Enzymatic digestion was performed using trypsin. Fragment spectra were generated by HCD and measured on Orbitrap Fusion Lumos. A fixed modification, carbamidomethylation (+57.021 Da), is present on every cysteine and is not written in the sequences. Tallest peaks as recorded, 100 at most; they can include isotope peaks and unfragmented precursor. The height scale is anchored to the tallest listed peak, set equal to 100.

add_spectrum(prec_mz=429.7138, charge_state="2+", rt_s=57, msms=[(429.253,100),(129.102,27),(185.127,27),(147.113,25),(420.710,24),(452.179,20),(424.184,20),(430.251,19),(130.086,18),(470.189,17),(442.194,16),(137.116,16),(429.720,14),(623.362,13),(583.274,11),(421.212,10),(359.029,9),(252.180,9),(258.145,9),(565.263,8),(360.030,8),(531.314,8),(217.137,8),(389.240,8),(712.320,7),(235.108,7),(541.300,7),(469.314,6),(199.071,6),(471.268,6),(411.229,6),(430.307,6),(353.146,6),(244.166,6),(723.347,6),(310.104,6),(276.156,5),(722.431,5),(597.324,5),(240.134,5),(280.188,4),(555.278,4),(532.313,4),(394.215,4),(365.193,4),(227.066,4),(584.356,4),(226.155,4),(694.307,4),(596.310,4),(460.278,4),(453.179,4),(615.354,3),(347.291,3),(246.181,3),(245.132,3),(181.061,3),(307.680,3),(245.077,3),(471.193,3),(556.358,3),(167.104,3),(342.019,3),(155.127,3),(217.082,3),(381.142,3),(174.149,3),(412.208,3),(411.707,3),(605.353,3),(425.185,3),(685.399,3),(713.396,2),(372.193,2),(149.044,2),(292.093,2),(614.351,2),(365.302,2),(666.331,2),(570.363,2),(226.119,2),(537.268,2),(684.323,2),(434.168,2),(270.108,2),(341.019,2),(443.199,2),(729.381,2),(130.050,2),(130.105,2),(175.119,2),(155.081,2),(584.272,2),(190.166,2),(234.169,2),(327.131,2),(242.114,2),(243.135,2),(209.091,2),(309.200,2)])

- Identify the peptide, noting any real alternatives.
  (+26.02)-QADEIEK
Probability: 90%

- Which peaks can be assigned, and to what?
  y1-H2O (129.102); y1-NH3 (130.086); y1-H2O iso1 (130.105); y1 (147.113); b1 (155.081); b2-NH3 (209.091); b2 (226.119); y2-H2O (258.145); y2 (276.156); y3 (389.240); precursor-H2O²⁺ (420.710); precursor-H2O²⁺ iso1 (421.212); a4 (442.194); a4 iso1 (443.199); b4-H2O (452.179); b4-H2O iso1 (453.179); b4 (470.189); b4 iso1 (471.193); a5 (555.278); b5-H2O (565.263); b5 (583.274); b5 iso1 (584.272); a6 (684.323); b6-H2O (694.307); b6 (712.320)

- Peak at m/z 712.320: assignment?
  The identity of the m/z 712.320 peak is b6: the first 6 residues (QADEIE), charge 1+.